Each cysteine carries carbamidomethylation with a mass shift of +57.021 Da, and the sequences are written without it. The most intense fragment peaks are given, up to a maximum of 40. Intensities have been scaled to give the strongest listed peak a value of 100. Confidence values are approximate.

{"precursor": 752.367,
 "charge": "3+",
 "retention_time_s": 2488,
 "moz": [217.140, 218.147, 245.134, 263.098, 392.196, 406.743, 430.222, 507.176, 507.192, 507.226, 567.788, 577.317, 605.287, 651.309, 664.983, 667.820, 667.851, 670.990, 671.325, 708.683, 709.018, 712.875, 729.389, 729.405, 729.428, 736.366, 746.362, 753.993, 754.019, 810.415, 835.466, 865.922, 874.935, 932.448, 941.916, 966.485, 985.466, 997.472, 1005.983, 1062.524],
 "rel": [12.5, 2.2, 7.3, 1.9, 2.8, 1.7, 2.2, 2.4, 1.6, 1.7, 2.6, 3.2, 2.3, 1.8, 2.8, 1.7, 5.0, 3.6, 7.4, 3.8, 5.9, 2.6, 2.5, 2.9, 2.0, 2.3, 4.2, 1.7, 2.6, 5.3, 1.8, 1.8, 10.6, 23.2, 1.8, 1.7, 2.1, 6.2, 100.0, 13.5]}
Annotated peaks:
- 577.317: y5
- 567.788: y9²⁺
- 667.851: y11²⁺
- 810.415: y14²⁺
- 874.935: y15²⁺
- 932.448: y16²⁺
- 1005.983: y17²⁺
- 670.990: y17³⁺
- 1062.524: y18²⁺
- 708.683: y18³⁺
- 245.134: b2
- 392.196: b3
- 507.226: b4
- 865.922: y15-H2O²⁺
- 997.472: y17-NH3²⁺
- 746.362: prec-H2O³⁺
- 671.325: y17³⁺ iso1
- 709.018: y18³⁺ iso1
Peptide: MIFDEDGISLKDWQSTLEK
Confidence in the match: 90%
Modifications: none; Elemental formula: C100H155N23O34S; Calculated mass: 2254.0828 Da; Matched intensity: 78%

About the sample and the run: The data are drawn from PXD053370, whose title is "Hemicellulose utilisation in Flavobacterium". Sample source (organism): Flavobacterium sp. F52. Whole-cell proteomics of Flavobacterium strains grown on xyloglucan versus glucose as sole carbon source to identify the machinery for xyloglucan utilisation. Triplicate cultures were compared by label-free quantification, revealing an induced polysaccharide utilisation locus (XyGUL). Sample conditions: strain: DSM2064 (UW101); material: whole cells; medium: minimal A medium with xyloglucan. Proteins were proteolysed with trypsin. Data acquired on Orbitrap Fusion.